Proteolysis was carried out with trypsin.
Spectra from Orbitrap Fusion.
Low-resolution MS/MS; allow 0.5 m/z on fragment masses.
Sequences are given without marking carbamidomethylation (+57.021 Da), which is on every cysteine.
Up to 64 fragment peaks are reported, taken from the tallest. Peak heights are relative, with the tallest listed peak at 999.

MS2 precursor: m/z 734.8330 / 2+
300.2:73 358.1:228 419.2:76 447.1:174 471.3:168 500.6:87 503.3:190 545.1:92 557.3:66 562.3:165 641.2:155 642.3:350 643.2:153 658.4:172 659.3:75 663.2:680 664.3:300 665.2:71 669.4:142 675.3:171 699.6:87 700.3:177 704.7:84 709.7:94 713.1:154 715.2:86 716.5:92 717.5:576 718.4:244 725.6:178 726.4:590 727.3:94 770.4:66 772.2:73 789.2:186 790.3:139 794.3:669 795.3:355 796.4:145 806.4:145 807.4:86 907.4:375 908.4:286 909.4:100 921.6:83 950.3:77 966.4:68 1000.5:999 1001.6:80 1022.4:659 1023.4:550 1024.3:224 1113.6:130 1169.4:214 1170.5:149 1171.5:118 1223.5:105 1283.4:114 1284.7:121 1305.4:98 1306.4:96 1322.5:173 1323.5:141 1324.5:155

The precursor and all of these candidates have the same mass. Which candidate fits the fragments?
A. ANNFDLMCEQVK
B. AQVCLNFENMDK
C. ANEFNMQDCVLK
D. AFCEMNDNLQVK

Answer: A (ANNFDLMCEQVK).

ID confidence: 99%
Matched peaks:
503.3 → y4
663.2 → y5
794.3 → y6
907.4 → y7
1022.4 → y8
1169.4 → y9
1283.4 → y10
642.3 → y10 2+
699.6 → y11 2+
300.2 → b3
447.1 → b4
562.3 → b5
675.3 → b6
806.4 → b7
966.4 → b8
1223.5 → b10
1322.5 → b11
545.1 → b5-NH3
789.2 → b7-NH3
1305.4 → b11-NH3
419.2 → a4
664.3 → y5 iso1
795.3 → y6 iso1
807.4 → b7 iso1
1170.5 → y9 iso1
1306.4 → b11-NH3 iso1
1323.5 → b11 iso1